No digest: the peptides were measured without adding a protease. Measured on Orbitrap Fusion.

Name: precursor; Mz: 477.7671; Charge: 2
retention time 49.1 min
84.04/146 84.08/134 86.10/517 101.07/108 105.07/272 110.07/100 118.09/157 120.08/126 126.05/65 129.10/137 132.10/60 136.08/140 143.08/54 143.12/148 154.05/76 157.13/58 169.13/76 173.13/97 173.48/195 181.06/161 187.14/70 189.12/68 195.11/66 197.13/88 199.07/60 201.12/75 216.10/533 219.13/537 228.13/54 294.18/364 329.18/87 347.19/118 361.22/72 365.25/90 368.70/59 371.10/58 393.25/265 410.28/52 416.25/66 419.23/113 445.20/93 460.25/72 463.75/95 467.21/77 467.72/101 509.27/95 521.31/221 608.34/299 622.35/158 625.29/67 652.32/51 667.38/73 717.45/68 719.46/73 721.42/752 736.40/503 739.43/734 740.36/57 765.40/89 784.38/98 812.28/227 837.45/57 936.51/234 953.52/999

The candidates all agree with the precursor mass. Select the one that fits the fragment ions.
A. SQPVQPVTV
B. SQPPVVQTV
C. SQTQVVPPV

Option: B; peptide: SQPPVVQTV.

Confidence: 99%
Assignments: 84.04 is immonium Q-NH3; 101.07 is immonium Q; 118.09 is y1; 199.07 is b2-NH3; 201.12 is y2-H2O; 216.10 is b2; 219.13 is y2; 294.18 is PPV internal; 329.18 is y3-H2O; 347.19 is y3; 393.25 is PPVV internal; 509.27 is b5; 521.31 is PPVVQ internal; 608.34 is b6; 622.35 is PPVVQT internal; 721.42 is y7-H2O; 736.40 is b7; 739.43 is y7; 837.45 is b8